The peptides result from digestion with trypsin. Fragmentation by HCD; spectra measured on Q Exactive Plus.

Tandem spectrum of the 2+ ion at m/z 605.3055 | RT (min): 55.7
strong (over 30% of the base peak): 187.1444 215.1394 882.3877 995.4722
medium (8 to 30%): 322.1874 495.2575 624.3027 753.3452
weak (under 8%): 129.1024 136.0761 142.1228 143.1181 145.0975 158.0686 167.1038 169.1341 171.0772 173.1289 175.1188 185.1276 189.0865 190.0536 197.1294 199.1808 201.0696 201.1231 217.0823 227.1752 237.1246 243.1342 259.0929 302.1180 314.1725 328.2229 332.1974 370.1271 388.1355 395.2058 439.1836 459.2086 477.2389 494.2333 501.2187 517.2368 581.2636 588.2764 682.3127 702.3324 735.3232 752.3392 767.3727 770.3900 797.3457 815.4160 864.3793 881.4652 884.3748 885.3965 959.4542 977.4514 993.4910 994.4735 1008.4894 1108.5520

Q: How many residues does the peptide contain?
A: 9 amino acid residues.

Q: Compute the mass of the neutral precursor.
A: Multiplying (m/z − 1.00728) by 2 gives a neutral mass of 1208.596 Da.

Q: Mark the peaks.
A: 185.1276 = y1 +R(+10.01); 332.1974 = y2 +F; 495.2575 = y3 +Y; 624.3027 = y4 +E; 753.3452 = y5 +E; 882.3877 = y6 +E; 995.4722 = y7 +L; 1108.5520 = y8 +L; 215.1394 = b2 +TL; 328.2229 = b3 +L; 864.3793 = y6-H2O; 197.1294 = b2-H2O; 187.1444 = a2; 199.1808 = int. LL-CO; 227.1752 = int. LL; 243.1342 = int. LE; 259.0929 = int. EE; 370.1271 = int. EEE-H2O; 388.1355 = int. EEE; 501.2187 = int. LEEE; 136.0761 = Y immonium

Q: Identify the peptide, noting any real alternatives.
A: TLLEEEYFR(+10.01) - almost certain